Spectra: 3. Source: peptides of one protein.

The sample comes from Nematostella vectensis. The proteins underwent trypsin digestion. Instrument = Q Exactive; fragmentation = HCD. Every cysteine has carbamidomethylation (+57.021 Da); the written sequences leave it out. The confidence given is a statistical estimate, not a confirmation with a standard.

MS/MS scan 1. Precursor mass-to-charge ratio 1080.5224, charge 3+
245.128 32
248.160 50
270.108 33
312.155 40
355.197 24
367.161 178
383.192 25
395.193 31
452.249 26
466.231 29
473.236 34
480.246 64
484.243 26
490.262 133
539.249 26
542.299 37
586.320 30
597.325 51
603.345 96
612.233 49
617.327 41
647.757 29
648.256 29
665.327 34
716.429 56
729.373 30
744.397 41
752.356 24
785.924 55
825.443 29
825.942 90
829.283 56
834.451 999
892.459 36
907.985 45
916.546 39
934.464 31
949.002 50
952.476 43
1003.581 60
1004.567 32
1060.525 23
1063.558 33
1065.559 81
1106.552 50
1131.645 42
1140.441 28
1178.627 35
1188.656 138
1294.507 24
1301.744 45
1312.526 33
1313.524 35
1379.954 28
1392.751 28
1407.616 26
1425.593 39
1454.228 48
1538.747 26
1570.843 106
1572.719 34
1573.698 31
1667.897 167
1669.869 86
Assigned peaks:
245.13,int(FP)
248.16,y2
270.11,int(PGD)
312.16,int(PDV)
367.16,int(PPGD)
383.19,int(PGDI)
473.24,y4-17
480.25,int(PPGDI)
484.24,int(PDVTA)
490.26,y4
586.32,y5-17
597.33,int(PDVTAL)
603.35,y5
612.23,b5
716.43,y6
785.92,y16^2
825.44,y17-18^2
825.94,y17-17^2
829.28,b7
834.45,y17^2
907.99,y18^2
916.55,y8
1003.58,y9
1131.65,y11
1140.44,b10
1188.66,y12
1294.51,b12-18
1301.74,y13
1312.53,b12
1313.52,b12 13C
1425.59,b13
1570.84,y16
1667.90,y17
Peptide candidates:
1) AFDDYGCPDVTALFPPGDIGGASSLIINQTK - 99%

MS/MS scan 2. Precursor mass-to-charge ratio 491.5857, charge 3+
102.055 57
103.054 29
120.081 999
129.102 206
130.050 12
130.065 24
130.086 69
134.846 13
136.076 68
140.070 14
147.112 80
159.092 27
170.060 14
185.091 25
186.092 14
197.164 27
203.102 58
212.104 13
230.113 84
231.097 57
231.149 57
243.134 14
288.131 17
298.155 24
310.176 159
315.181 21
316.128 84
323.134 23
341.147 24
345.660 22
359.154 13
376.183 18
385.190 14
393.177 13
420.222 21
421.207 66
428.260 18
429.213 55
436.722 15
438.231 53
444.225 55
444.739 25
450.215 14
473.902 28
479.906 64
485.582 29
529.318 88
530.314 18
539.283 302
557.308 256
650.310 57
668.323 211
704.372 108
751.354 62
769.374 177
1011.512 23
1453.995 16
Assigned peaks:
102.06,E immonium
120.08,F immonium
129.10,y1-18
130.09,y1-17
136.08,Y immonium
147.11,y1
159.09,W immonium
203.10,int(TE-28)
212.10,int(TQ-18)
230.11,int(TQ)
231.10,int(TE)
243.13,int(EL)
298.16,b2-17
310.18,y2
315.18,b2
316.13,int(WE)
341.15,int(ETQ-18)
359.15,int(ETQ)
376.18,y6-18^2
385.19,y6^2
393.18,int(TQY)
420.22,y3-18
421.21,y3-17
429.21,int(WEL)
438.23,y3
444.23,b3
450.22,y7-17^2
485.58,precursor-18^3
539.28,y4
557.31,b4
650.31,y5-18
668.32,y5
704.37,b5
751.35,y6-18
769.37,y6
1011.51,y8-18
Peptide candidates:
1) KWELFTETQYK - 99%

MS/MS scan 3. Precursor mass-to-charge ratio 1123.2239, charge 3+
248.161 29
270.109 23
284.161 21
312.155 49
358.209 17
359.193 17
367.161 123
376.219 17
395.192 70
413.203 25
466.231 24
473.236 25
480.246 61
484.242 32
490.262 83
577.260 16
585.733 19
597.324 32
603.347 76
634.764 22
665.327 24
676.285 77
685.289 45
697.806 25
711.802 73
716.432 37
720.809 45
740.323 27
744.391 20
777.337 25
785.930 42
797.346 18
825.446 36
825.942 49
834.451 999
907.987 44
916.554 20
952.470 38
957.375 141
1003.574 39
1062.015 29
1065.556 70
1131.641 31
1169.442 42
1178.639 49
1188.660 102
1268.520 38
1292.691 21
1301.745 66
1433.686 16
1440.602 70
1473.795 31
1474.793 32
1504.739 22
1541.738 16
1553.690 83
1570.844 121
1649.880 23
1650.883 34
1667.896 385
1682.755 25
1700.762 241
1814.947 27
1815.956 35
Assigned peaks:
248.16,y2
270.11,int(PGD)
312.16,int(PDV)
358.21,y3-18
359.19,y3-17
367.16,int(PPGD)
376.22,y3
413.20,int(PDVT)
473.24,y4-17
480.25,int(PPGDI)
484.24,int(PDVTA)
490.26,y4
577.26,b5
597.32,int(PDVTAL)
603.35,y5
634.76,b11^2
676.29,b12-18^2
685.29,b12^2
711.80,b13-18^2
716.43,y6
720.81,b13^2
740.32,b6
777.34,b14^2
785.93,y16^2
797.35,b7
825.45,y17-18^2
825.94,y17-17^2
834.45,y17^2
907.99,y18^2
916.55,y8
957.38,b8
1003.57,y9
1131.64,y11
1169.44,b10
1188.66,y12
1268.52,b11
1301.75,y13
1440.60,b13
1473.80,y15
1474.79,y15 13C
1553.69,b14
1570.84,y16
1649.88,y17-18
1650.88,y17-17
1667.90,y17
1682.76,b15-18
1700.76,b15
1814.95,y18
1815.96,y18 13C
Peptide candidates:
1) KAFDDYGCPDVTALFPPGDIGGASSLIINQTK - 99%

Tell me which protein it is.
Uncharacterized protein (NEMVEDRAFT_v1g206996, A7S577).

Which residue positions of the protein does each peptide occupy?
KAFDDYGCPDVTALFPPGDIGGASSLIINQTK (103-134), AFDDYGCPDVTALFPPGDIGGASSLIINQTK (104-134), KWELFTETQYK (135-145).

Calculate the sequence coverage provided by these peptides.
Covered residues: 43/175 (25%).